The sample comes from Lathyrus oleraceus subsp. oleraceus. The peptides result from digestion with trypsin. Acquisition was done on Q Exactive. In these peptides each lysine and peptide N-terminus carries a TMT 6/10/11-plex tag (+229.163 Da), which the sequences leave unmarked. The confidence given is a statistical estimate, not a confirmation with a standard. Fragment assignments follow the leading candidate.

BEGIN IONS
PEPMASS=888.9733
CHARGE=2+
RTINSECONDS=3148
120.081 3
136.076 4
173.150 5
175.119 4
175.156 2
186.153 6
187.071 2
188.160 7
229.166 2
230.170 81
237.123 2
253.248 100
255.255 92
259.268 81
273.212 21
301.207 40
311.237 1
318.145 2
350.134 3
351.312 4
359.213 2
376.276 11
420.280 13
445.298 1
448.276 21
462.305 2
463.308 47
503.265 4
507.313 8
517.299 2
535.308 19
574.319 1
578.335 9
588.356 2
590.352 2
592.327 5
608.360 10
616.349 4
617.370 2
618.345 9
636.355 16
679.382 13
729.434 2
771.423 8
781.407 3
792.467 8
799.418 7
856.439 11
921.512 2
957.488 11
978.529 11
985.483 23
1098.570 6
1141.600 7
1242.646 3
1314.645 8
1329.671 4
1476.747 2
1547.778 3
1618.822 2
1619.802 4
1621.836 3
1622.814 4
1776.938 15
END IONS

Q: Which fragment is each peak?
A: y1 +K = 376.276, y2 +S = 463.308, y3 +D = 578.335, y4 +T = 679.382, y5 +I = 792.467, y6 +E = 921.512, y7 +G = 978.529, y8 +Y = 1141.600, y9 +T = 1242.646, y10 +S = 1329.671, y11 +F = 1476.747, b1 +A = 301.207, b2 +F = 448.276, b3 +S = 535.308, b4 +T = 636.355, b5 +Y = 799.418, b6 +G = 856.439, b7 +E = 985.483, b8 +I = 1098.570, b10 +TD = 1314.645, y2-H2O = 445.298, b3-H2O = 517.299, b4-H2O = 618.345, b5-H2O = 781.407, a1 = 273.212, a2 = 420.280, a3 = 507.313, a4 = 608.360, a5 = 771.423, a7 = 957.488, parent = 1776.938, GE internal = 187.071, YGE internal = 350.134, immonium F = 120.081, immonium Y = 136.076, cleaved tag = 230.170

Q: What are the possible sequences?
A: AFSTYGEITDSK (0.99)

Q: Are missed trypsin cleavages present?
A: There are none.